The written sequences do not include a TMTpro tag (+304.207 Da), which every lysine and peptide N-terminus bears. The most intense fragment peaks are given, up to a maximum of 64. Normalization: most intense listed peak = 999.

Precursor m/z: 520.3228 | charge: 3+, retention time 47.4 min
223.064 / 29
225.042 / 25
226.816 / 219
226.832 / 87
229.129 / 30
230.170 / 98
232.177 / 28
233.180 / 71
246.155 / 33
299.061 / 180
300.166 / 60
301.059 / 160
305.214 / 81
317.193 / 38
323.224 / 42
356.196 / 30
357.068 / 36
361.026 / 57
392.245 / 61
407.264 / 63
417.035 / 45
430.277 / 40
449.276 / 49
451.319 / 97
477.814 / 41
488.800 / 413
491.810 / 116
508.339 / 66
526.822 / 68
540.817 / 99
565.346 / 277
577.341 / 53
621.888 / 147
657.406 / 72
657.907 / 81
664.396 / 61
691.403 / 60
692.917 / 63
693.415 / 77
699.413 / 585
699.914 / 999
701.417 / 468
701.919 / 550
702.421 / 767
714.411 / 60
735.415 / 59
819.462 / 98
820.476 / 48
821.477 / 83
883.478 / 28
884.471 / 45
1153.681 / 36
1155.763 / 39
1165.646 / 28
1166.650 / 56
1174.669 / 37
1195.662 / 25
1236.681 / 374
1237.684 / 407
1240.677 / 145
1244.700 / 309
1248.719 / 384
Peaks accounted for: 246.155 is y2 | 317.193 is y3 | 430.277 is y4 | 577.341 is y5 | 735.415 is y7 | 392.245 is b1 | 491.810 is b4^2+ | 565.346 is b5^2+ | 621.888 is b6^2+ | 657.406 is b7^2+ | 229.129 is y2-17 | 300.166 is y3-17 | 305.214 is cleaved tag | 657.907 is b7^2+ 13C
Possible identities: {"SKGTFIAAR": "90%"}
Modifications: only the fixed ones
Calculated monoisotopic mass: 1557.9488 Da
Error: -1.4 ppm
Bond coverage: 6 of 8
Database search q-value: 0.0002
Protein match: Methionine--tRNA ligase (metG, Q6MMA3)
Position in protein: 333-341
Species: Bdellovibrio bacteriovorus
Neutral mass: 1557.947 Da

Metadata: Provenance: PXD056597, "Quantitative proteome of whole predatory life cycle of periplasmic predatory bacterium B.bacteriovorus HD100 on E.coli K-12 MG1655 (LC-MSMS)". Taxonomy: Bdellovibrio bacteriovorus HD100. Conditions of this sample: strain: HD100 and K-12 MG1655; material: cell pellet; genotype: wild type; medium: Ca/HEPES buffer. Cleaved with trypsin. Which instrument? Orbitrap Fusion Lumos.